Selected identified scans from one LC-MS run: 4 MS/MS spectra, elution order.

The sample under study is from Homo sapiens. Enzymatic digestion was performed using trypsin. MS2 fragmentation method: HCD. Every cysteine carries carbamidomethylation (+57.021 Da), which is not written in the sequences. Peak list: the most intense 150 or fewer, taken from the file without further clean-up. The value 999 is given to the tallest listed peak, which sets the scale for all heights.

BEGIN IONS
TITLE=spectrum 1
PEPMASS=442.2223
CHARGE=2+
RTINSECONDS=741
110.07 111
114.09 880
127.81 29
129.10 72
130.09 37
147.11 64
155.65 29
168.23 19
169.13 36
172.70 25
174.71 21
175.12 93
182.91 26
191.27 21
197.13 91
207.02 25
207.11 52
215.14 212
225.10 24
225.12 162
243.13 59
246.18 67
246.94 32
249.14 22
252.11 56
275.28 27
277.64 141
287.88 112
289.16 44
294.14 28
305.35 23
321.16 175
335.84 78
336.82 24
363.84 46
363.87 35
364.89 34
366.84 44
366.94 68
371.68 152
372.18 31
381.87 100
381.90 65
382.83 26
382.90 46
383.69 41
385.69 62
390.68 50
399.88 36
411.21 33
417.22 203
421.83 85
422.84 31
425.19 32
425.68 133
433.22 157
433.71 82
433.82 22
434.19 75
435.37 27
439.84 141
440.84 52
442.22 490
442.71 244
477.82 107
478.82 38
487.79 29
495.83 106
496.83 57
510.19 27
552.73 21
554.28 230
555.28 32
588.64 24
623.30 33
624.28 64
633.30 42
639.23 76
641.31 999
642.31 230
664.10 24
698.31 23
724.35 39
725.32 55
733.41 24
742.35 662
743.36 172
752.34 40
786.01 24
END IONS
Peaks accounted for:
y5	641.31
a1	114.09
y6	742.35
parent++	442.22
y4	554.28
y5 isotope	642.31
a2	215.14
y3	417.22
y5++	321.16
y6 isotope	743.36
b2-H2O	225.12
parent-H2O++	433.22
y6++	371.68
y4++	277.64
Imm-H	110.07
y1	175.12
y5-NH3	624.28
b2	243.13
y2	289.16
y5-H2O	623.30
y4 isotope	555.28
y6++ isotope	372.18
SH internal	225.10
Assignment: (ac)-VTSHQNR (prob. 99%)
Mods: acetylation on the N-terminus; Molecular formula: C35H58N14O13; Intensity explained: 61%; Backbone bonds with an ion: 6 of 6; Organism: Homo sapiens; Measured neutral mass: 882.430 Da

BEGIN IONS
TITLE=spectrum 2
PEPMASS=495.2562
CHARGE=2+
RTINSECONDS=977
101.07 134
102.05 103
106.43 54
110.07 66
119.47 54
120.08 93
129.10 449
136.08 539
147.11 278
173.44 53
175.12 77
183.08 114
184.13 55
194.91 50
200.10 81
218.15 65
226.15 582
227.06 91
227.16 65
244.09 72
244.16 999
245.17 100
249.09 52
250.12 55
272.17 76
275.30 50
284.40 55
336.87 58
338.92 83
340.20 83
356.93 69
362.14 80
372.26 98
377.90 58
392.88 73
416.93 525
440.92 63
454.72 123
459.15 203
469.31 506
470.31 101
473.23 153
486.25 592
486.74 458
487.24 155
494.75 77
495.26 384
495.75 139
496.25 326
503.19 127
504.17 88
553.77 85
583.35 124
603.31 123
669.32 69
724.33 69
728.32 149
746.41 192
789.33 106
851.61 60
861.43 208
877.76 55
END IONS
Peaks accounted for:
y2	244.16
parent-H2O++	486.25
y2-H2O	226.15
Imm-Y	136.08
y4	469.31
parent-NH3++	486.74
y1-H2O	129.10
y1	147.11
y7	861.43
y6	746.41
b6-H2O	728.32
a1	101.07
b4-H2O	503.19
y5	583.35
y4 isotope	470.31
y2 isotope	245.17
y3	372.26
b2-NH3	227.06
b4-NH3	504.17
NPK internal	340.20
b2	244.09
y2-H2O isotope	227.16
Assignment: QDYNPKPK (prob. 99%)
Mods: none; Molecular formula: C44H68N12O14; Intensity explained: 58%; Backbone bonds with an ion: 7 of 7; Organism: Homo sapiens; Measured neutral mass: 988.498 Da

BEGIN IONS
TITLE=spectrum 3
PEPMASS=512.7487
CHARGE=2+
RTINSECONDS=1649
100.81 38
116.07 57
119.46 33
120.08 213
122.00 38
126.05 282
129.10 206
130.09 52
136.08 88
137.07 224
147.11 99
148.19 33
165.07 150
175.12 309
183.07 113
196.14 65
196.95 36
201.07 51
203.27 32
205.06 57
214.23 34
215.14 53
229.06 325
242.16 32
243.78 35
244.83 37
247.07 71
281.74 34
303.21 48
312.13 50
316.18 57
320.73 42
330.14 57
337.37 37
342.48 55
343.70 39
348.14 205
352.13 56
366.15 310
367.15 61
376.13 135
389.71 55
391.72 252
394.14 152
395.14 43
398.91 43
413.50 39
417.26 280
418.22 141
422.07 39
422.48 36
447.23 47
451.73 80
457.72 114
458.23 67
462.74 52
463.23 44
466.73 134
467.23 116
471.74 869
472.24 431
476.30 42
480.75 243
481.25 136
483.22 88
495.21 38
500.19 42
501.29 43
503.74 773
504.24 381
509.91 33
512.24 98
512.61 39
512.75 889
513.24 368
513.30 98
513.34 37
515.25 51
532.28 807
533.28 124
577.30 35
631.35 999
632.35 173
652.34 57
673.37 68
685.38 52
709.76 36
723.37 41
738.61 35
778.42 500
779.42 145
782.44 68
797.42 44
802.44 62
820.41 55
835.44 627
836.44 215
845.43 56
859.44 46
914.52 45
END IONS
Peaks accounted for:
y5	631.35
parent++	512.75
y4	532.28
parent-H2O++	503.74
y7	835.44
y6	778.42
parent-H2O++ isotope	504.24
b2-H2O	229.06
a3	366.15
y1	175.12
y3	417.26
parent-CH4SO++	480.75
y7 isotope	836.44
Imm-F	120.08
y5 isotope	632.35
b3	394.14
y6 isotope	779.42
y7++	418.22
parent-CH4SO++ isotope	481.25
b3-H2O	376.13
y4 isotope	533.28
b2-CH4SO	183.07
b2	247.07
y5++	316.18
b3-CH4SO	330.14
y6++	389.71
y4-NH3	515.25
y2	303.21
Assignment: (ac)-M(ox)GFVDNKR (prob. 99%)
Mods: acetylation on the N-terminus and oxidation on M1; Molecular formula: C43H69N13O14S; Intensity explained: 57%; Backbone bonds with an ion: 7 of 7; Organism: Homo sapiens; Measured neutral mass: 1023.483 Da

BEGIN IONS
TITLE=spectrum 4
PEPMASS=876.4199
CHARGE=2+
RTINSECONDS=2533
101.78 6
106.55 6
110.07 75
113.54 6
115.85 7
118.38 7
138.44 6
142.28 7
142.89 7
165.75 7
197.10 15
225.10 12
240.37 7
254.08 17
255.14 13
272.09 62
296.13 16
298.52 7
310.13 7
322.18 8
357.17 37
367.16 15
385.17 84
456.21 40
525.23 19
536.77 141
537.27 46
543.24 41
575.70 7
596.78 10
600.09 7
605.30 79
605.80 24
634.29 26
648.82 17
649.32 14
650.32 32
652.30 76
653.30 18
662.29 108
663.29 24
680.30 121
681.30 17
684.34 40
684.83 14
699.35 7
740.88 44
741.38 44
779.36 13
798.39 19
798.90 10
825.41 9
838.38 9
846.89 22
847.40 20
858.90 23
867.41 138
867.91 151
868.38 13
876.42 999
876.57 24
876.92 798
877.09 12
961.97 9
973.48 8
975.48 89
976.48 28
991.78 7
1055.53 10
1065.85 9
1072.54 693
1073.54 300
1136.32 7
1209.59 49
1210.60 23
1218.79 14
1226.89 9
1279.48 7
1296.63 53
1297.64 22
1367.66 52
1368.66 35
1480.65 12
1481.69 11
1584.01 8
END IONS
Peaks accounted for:
parent++	876.42
parent++ isotope	876.92
y10	1072.54
y10 isotope	1073.54
parent-H2O++ isotope	867.91
y10++	536.77
parent-H2O++	867.41
b6	680.30
b6-H2O	662.29
y9	975.48
b3	385.17
y11++	605.30
a6	652.30
Imm-H	110.07
b2	272.09
y12	1296.63
y13	1367.66
y11	1209.59
y10++ isotope	537.27
y14++	740.88
y14++ isotope	741.38
b5	543.24
b4	456.21
y13++	684.34
a3	357.17
y13 isotope	1368.66
y6	650.32
y9 isotope	976.48
b6-H2O isotope	663.29
y11++ isotope	605.80
y11 isotope	1210.60
y12 isotope	1297.64
y15++	798.39
b5-H2O	525.23
a6 isotope	653.30
y12++	648.82
b6 isotope	681.30
b2-H2O	254.08
ASH internal	296.13
SH-CO internal	197.10
b3-H2O	367.16
y13++ isotope	684.83
y12++ isotope	649.32
y2-NH3	255.14
y7	779.36
SH internal	225.10
Assignment: (ac)-NDIASHPPVEGSYAPR (prob. 99%)
Mods: acetylation on the N-terminus; Molecular formula: C76H114N22O26; Intensity explained: 92%; Backbone bonds with an ion: 9 of 15; Organism: Homo sapiens; Measured neutral mass: 1750.825 Da